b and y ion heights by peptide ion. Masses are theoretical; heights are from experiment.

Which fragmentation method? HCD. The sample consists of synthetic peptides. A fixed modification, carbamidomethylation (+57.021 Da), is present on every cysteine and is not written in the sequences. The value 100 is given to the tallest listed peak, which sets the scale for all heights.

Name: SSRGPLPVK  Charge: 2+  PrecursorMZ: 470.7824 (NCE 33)
147.113 35 y(1)
243.127 2 b(5)²⁺
246.181 5 y(2)
299.669 7 b(6)²⁺
331.172 5 b(3)
343.234 25 y(3)
348.195 49 b(7)²⁺
388.194 2 b(4)
397.730 3 b(8)²⁺
427.266 1 y(8)²⁺
485.247 2 b(5)
598.331 100 b(6)
610.392 2 y(6)
695.383 2 b(7)
794.452 29 b(8)

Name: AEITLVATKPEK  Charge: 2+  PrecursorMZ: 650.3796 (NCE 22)
147.113 12 y(1)
201.087 40 b(2)
276.155 2 y(2)
314.171 24 b(3)
373.208 41 y(3)
386.732 2 y(7)²⁺
415.219 40 b(4)
443.274 3 y(8)²⁺
493.798 36 y(9)²⁺
501.303 21 y(4)
528.303 31 b(5)
550.340 85 y(10)²⁺
602.351 35 y(5)
614.861 11 y(11)²⁺
627.371 29 b(6)
673.388 93 y(6)
698.408 13 b(7)
772.456 100 y(7)
799.456 8 b(8)
885.540 35 y(8)
927.551 5 b(9)
986.588 47 y(9)
1099.672 12 y(10)
1153.646 5 b(11)

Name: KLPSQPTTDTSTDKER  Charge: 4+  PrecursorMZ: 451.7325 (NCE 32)
175.119 35 y(1)
216.632 6 y(3)²⁺
242.186 37 b(2)
274.145 4 y(4)²⁺
304.162 21 y(2)
324.669 15 y(5)²⁺
339.239 10 b(3)
368.185 29 y(6)²⁺
417.533 50 y(11)³⁺
418.709 63 y(7)²⁺
432.257 63 y(3)
476.223 46 y(8)²⁺
526.746 85 y(9)²⁺
547.283 42 y(4)
554.330 23 b(5)
577.270 75 y(10)²⁺
625.797 100 y(11)²⁺
648.331 50 y(5)
735.363 71 y(6)
836.411 71 y(7)
838.410 6 y(15)²⁺
951.438 44 y(8)
1052.485 52 y(9)
1153.533 23 y(10)

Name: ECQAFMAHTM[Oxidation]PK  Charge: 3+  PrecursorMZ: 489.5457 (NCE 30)
147.113 8 y(1)
244.166 39 y(2)
290.081 14 b(2)
315.157 31 y(5)²⁺
350.676 31 y(6)²⁺
391.201 14 y(3)
416.196 76 y(7)²⁺
489.730 81 y(8)²⁺
492.249 39 y(4)
525.249 100 y(9)²⁺
589.278 22 y(10)²⁺
629.308 51 y(5)
636.245 2 b(5)
669.294 10 y(11)²⁺
700.345 59 y(6)
831.385 36 y(7)
978.454 19 y(8)
1049.491 5 y(9)

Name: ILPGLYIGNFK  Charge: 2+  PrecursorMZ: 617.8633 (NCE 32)
147.113 4 y(1)
227.175 13 b(2)
294.181 5 y(2)
381.250 1 b(4)
408.224 4 y(3)
465.246 26 y(4)
504.779 100 y(9)²⁺
561.321 3 y(10)²⁺
578.330 24 y(5)
741.393 33 y(6)
854.477 14 y(7)
911.499 36 y(8)
1008.551 38 y(9)